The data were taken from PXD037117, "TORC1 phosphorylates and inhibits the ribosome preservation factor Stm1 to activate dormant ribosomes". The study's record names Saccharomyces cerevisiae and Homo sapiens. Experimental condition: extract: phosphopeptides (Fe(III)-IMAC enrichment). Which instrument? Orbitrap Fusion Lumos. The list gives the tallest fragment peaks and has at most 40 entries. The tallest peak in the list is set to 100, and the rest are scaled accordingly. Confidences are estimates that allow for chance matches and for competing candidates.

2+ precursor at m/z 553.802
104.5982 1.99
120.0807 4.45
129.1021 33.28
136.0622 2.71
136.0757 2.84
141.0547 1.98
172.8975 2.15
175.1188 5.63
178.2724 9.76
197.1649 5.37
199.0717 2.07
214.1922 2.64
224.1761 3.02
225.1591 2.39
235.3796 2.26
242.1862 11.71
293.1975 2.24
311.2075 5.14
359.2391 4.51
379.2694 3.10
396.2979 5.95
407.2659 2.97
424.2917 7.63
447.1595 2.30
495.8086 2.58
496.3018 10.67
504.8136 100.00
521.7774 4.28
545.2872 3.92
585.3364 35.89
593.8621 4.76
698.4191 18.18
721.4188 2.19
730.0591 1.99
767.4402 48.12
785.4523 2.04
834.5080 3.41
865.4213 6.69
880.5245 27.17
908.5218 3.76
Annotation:
y_1 175.1188
y_3 359.2391
y_5 585.3364
y_6 698.4191
y_7 865.4213
b_2 242.1862
y_7-H3PO4 767.4402
y_8-H3PO4 880.5245
b_2-H2O 224.1761
b_2-NH3 225.1591
b_3-H3PO4 311.2075
b_4-H3PO4 424.2917
b_7-H3PO4 721.4188
b_8-H3PO4 834.5080
a_2 214.1922
p-H3PO4++ 504.8136
p-NH3++ 545.2872
Proposed sequence: KIS(ph)LPEALR - confident, 99%
Modified residues: phosphorylation on S3
Theoretical neutral mass: 1105.5897 Da
Intensity explained: 71%
Cleavages seen: 5 of 8
Order not shown by the fragments: K1-I2, P5-E6, A7-L8